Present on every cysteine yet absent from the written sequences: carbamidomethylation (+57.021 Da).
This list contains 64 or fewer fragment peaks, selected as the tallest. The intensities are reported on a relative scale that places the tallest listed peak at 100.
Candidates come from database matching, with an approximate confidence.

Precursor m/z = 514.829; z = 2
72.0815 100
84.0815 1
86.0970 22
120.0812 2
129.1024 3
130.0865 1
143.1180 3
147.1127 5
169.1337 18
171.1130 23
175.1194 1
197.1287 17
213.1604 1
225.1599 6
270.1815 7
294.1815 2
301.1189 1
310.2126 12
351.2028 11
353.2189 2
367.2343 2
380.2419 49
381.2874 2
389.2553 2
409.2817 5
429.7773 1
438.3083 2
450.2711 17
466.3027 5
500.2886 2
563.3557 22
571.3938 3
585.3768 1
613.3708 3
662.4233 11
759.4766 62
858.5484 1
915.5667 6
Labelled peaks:
- Imm-V, 72.0815
- Imm-K-17, 84.0815
- Imm-L/I, 86.0970
- Imm-F, 120.0812
- y1-18, 129.1024
- y1-17, 130.0865
- a2, 143.1180
- y1, 147.1127
- int VP-28, 169.1337
- b2, 171.1130
- int VP, 197.1287
- int VI, 213.1604
- b3, 270.1815
- y2, 294.1815
- int PVI, 310.2126
- y3, 351.2028
- int GVPV, 353.2189
- b4, 367.2343
- y7(2+), 380.2419
- int VPVI, 409.2817
- y8(2+), 429.7773
- a5, 438.3083
- y4, 450.2711
- b5, 466.3027
- y5, 563.3557
- int PVIVGF, 613.3708
- y6, 662.4233
- y7, 759.4766
- y8, 858.5484
- y9, 915.5667
Assignment: LGVPVIVGFK (firm)
Chemical formula: C51H85N11O11 | Matched intensity: 96% | Bond coverage: 9 of 9 | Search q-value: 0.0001 | Protein match: Pyruvate kinase 2 (pyk2, P73534) | Location: 550-559 | Observed mass: 1027.643 Da

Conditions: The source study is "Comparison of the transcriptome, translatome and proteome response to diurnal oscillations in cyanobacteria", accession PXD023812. Material from Synechocystis sp. PCC 6803 substr. GT-I was analysed. Experimental condition: strain: PCC 6803 substrain GT-I; material: cells; medium: BG-11; setting: turbidostat photobioreactor, artificial day-night light regime, 7% CO2. Digest: trypsin. Instrument: Q Exactive HF; fragmentation: HCD.